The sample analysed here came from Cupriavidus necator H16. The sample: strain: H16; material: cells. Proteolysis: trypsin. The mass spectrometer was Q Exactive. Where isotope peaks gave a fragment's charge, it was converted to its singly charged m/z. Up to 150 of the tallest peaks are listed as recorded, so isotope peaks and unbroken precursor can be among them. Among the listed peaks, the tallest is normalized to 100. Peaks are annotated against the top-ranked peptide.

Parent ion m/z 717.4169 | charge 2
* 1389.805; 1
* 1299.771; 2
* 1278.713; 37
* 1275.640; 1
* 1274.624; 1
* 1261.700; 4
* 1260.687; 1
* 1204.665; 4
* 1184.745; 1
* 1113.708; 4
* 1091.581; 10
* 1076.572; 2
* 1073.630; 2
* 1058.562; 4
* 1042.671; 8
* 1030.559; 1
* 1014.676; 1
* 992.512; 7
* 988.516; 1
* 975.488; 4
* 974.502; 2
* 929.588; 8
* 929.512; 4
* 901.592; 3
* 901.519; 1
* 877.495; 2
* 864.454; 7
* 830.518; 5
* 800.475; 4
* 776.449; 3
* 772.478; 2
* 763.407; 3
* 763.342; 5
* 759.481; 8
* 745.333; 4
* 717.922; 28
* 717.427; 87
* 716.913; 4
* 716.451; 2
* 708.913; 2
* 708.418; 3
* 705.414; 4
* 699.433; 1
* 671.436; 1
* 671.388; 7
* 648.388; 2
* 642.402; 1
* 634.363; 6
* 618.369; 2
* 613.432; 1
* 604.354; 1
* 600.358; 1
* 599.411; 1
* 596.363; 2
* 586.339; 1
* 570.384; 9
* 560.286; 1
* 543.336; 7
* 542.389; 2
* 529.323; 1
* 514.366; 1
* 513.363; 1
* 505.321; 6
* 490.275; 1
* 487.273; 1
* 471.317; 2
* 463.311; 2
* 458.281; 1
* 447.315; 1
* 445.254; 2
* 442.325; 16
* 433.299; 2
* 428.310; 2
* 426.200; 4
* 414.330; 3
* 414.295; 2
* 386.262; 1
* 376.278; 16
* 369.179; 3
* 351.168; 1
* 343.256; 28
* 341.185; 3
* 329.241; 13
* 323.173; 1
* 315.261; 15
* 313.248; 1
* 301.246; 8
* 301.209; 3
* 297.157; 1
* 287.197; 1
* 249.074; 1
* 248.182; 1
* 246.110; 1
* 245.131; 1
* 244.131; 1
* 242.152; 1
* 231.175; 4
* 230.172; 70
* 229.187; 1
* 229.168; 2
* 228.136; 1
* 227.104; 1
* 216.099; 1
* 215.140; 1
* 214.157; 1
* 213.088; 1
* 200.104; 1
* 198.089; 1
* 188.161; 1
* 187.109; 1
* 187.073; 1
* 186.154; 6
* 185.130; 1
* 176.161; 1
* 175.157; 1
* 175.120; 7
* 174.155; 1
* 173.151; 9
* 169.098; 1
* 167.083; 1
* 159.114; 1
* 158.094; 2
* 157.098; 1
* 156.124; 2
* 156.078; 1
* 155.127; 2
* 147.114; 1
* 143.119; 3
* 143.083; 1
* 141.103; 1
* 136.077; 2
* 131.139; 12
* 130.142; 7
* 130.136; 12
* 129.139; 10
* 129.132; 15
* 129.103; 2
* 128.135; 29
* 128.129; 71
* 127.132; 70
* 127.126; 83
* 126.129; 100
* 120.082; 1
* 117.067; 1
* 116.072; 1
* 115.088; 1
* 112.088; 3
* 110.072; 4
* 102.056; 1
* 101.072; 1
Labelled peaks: 376.278 y1 +K[TMT6plex]; 505.321 y2 +E; 634.363 y3 +E; 763.407 y4 +E; 864.454 y5 +T; 992.512 y6 +Q; 1091.581 y7 +V; 343.256 b1 +[TMT6plex]-L; 442.325 b2 +V; 570.384 b3 +Q; 671.436 b4 +T; 800.475 b5 +E; 929.512 b6 +E; 1058.562 b7 +E; 974.502 y6-H2O; 975.488 y6-NH3; 315.261 a1; 414.330 a2; 542.389 a3; 772.478 a5; 901.519 a6; 1030.559 a7; 708.418 p-H2O^2; 101.072 Q immonium; 102.056 E immonium; 230.172 whole tag; 126.129 reporter ion; 127.126 reporter ion; 127.132 reporter ion; 128.129 reporter ion; 128.135 reporter ion; 129.132 reporter ion; 129.139 reporter ion; 130.136 reporter ion; 130.142 reporter ion; 131.139 reporter ion; 231.175 whole tag M+1
First choice: [TMT6plex]-LVQTEEEK[TMT6plex]
Confidence in the match: firm
Molecular formula: C57[13C]8H110N12[15N]2O21 | Calculated mass: 1432.8179 Da | Intensity explained: 62% | Backbone bonds with an ion: 7 of 7 | From protein: ATP synthase gamma chain (atpG, Q0K5M6) | Position in protein: 196-203 | Taxon: Cupriavidus necator | Residues whose order the peaks leave open: none